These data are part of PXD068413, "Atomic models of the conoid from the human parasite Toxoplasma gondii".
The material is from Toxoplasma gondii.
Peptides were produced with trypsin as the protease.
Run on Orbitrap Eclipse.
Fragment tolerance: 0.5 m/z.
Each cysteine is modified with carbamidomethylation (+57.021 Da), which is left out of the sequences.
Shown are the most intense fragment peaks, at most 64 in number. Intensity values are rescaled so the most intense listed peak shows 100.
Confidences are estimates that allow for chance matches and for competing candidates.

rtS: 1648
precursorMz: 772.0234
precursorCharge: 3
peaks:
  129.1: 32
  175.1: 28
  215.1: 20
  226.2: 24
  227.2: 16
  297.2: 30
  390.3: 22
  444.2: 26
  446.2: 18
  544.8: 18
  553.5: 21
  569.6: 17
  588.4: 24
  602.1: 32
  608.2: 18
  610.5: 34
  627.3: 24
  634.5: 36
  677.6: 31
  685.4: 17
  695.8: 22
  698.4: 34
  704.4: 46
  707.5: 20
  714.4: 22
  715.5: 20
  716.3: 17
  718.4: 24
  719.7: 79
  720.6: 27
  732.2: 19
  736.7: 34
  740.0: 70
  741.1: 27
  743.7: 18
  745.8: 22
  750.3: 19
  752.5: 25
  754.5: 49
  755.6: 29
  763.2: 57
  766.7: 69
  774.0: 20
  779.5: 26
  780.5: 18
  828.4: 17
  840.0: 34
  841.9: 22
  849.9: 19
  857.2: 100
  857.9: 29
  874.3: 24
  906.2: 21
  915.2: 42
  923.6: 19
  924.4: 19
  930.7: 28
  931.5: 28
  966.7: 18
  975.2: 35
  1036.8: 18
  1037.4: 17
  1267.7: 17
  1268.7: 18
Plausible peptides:
  SAPQAM[+15.9949]PSSSSPSCGSPVHASLR, high, 90%
Formula: C93H152N30O35S2
Calculated monoisotopic mass: 2313.0478 Da
Backbone bonds with an ion: 9 of 22
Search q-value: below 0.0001
Species: Toxoplasma gondii
Neutral mass: 2313.048 Da
Residues the ladder does not order: S1-A2, P3-A5, P7-S10, P12-C14, G15-S16, P17-H19, A20-L22
Labelled peaks:
y1	175.1
y4	446.2
y7	779.5
y7 2+	390.3
y9	923.6
y12	1267.7
y12 2+	634.5
y13 2+	677.6
y17 2+	857.2
y18 2+	930.7
y21 3+	719.7
b6	602.1